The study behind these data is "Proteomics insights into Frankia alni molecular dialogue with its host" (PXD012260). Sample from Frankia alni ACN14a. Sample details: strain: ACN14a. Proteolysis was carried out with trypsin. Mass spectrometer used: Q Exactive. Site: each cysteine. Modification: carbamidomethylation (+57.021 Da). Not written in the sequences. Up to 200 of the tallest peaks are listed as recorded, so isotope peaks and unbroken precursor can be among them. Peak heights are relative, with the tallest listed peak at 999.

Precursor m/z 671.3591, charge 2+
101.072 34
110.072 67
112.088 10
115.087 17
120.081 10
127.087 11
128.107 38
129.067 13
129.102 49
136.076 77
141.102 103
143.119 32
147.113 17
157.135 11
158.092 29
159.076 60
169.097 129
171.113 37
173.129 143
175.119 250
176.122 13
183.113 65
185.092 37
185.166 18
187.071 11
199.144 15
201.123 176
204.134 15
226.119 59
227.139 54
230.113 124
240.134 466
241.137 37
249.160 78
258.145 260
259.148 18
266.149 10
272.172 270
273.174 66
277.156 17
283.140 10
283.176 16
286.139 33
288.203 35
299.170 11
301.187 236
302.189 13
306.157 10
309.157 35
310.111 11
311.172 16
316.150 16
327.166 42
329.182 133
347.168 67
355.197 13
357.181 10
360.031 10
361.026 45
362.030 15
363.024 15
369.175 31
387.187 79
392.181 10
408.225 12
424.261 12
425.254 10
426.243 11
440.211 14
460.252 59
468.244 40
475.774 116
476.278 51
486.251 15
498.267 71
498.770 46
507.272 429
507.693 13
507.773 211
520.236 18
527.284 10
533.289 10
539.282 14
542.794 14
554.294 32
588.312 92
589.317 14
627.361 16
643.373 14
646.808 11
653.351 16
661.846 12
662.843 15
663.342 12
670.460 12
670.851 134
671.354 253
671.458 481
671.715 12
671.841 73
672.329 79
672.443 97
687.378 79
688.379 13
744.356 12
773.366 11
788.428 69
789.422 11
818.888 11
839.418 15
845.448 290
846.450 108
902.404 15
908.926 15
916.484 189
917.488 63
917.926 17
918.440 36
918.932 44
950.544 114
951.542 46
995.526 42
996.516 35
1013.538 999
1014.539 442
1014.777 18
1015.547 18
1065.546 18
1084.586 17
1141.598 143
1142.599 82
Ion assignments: 175.119: y1 +R, 347.168: y3 +GD, 460.252: y4 +I, 588.312: y5 +Q, 687.378: y6 +V, 788.428: y7 +T, 845.448: y8 +G, 916.484: y9 +A, 1013.538: y10 +P, 507.272: y10++, 1084.586: y11 +A, 542.794: y11++, 1141.598: y12 +G, 201.123: b2 +VT, 258.145: b3 +G, 329.182: b4 +A, 554.294: b7 +PAG, 158.092: y1-NH3, 995.526: y10-H2O, 996.516: y10-NH3, 498.267: y10-H2O++, 183.113: b2-H2O, 240.134: b3-H2O, 311.172: b4-H2O, 408.225: b5-H2O, 173.129: a2, 301.187: a4, 662.843: parent-NH3++, 129.067: int. GA, 141.102: int. AP-CO, 143.119: int. IG-CO, 159.076: int. TG, 169.097: int. AP, 171.113: int. IG, 226.119: int. GAP, 230.113: int. TGA, 286.139: int. IGD, 299.170: int. QIG, 327.166: int. TGAP, 101.072: Q immonium, 112.088: R-NH3 immonium, 176.122: y1 isotope, 241.137: b3-H2O isotope, 259.148: b3 isotope, 302.189: a4 isotope, 498.770: y10-H2O++ isotope, 507.773: y10++ isotope, 589.317: y5 isotope, 663.342: parent-NH3++ isotope, 688.379: y6 isotope, 846.450: y8 isotope, 917.488: y9 isotope, 1014.539: y10 isotope, 1015.547: y10 2nd isotope, 1142.599: y12 isotope
Proposed peptide: VTGAPAGTVQIGDR, 0.99
PTMs: none
Calculated mass: 1340.7048 Da
Share of listed intensity explained: 66%
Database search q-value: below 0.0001
Source protein: DUF35 domain-containing protein (FRAAL3516, Q0RK01)
Precursor neutral mass: 1340.704 Da
Residues the ladder does not order: V1-T2, G12-D13